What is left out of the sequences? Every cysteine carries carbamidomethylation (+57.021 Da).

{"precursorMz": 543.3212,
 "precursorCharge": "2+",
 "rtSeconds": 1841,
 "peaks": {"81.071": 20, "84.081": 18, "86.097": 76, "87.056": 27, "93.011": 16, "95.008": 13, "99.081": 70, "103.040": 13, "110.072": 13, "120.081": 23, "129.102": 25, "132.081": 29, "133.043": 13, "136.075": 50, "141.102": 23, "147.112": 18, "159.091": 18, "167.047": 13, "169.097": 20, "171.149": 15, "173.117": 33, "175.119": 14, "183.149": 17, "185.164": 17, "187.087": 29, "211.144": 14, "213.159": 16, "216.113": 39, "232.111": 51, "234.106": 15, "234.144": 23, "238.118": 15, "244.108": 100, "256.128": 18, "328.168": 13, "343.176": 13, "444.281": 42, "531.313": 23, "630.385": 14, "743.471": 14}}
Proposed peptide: GWVLVSPLSK [firm]
PTMs: none; Elemental formula: C52H84N12O13; Intensity explained: 41%; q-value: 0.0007
Annotation: y1 (147.112); y2 (234.144); y4 (444.281); y5 (531.313); y6 (630.385); y7 (743.471); b2 (244.108); b3 (343.176); y1-H2O (129.102); a2 (216.113); K-NH3 immonium (84.081); L/I immonium (86.097); W immonium (159.091)

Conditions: Sampled organism(s): Homo sapiens. Formulations dissolved in 50 mM TEAB, reduced with DTT, alkylated with iodoacetamide, trypsin-digested overnight; LC-MS/MS on a Q Exactive. Protease used: trypsin. Peptides were fragmented with HCD and the spectra were recorded on Q Exactive.